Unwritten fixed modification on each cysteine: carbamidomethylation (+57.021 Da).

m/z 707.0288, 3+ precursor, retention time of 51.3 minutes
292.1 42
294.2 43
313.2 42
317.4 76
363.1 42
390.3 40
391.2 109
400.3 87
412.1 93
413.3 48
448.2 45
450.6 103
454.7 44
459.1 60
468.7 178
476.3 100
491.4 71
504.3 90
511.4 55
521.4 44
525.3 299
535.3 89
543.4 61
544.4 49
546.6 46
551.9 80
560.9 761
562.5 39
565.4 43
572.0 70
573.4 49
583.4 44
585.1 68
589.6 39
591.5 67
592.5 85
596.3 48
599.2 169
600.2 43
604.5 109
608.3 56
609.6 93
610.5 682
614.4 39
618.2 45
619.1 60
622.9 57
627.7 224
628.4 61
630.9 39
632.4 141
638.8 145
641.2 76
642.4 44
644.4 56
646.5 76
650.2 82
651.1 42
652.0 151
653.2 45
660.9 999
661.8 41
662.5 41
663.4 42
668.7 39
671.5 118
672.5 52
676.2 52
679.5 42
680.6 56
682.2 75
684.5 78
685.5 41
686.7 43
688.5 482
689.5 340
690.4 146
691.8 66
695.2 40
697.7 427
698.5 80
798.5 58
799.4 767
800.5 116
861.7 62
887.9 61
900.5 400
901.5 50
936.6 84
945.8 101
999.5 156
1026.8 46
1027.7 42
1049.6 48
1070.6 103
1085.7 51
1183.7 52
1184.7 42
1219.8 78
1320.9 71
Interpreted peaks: no ion series assigned
Possible peptides: unknown

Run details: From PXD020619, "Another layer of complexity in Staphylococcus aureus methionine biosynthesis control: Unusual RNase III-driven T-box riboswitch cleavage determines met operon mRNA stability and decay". Organism(s): Staphylococcus aureus subsp. aureus str. Newman. Digestion enzyme: trypsin. Note that fragmentation was by CID. The fragment scans are low resolution (about ±0.5 m/z).